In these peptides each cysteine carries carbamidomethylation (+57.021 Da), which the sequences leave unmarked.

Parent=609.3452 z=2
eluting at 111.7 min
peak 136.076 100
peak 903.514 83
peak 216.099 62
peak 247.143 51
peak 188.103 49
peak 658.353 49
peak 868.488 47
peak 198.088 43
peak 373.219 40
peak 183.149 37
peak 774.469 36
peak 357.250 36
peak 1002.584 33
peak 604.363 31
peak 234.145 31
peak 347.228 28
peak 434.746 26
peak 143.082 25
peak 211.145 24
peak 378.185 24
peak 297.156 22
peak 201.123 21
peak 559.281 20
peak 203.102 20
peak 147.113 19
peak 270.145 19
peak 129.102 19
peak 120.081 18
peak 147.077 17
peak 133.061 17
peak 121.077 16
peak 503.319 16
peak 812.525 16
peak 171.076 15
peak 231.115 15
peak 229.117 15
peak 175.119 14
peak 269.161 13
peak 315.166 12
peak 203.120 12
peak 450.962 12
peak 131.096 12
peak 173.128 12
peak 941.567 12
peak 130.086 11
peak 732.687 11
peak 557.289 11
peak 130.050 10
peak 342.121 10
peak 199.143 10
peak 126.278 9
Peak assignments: y(1)-H2O = 129.102 | y(1)-NH3 = 130.086 | y(1) = 147.113 | a(2) = 188.103 | b(2)-H2O = 198.088 | b(2) = 216.099 | y(2) = 234.145 | b(3)-H2O = 297.156 | b(3) = 315.166 | y(3) = 347.228 | y(5) = 503.319 | y(6) = 604.363 | y(8) = 774.469 | y(9) = 903.514 | y(10) = 1002.584
Sequence: NTVEGITGVISK, probability 90%
Explained intensity: 38% | Cleavages seen: 8 of 11 | Source protein: Ketol-acid reductoisomerase, chloroplastic (LOC112296085, A9TQQ1) | Protein's organism: Physcomitrium patens | Measured neutral mass: 1216.676 Da
Apparently also in the isolation window: VSYPIVADPTR (2+), giving y(1) = 175.119 | y(3) = 373.219 | y(5) = 559.281 | y(6) = 658.353 | y(8) = 868.488

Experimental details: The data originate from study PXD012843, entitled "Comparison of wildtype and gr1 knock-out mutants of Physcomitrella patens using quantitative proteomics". Sampled organism(s): Physcomitrium patens. Recorded for this sample: material: protonema; treatment: low light; mixed genotypes: wild type background (plastid roGFP2 sensor line) and gr1 knockout. The peptides come from proteins digested with trypsin. Fragmentation was carried out by HCD, with Q Exactive as the instrument.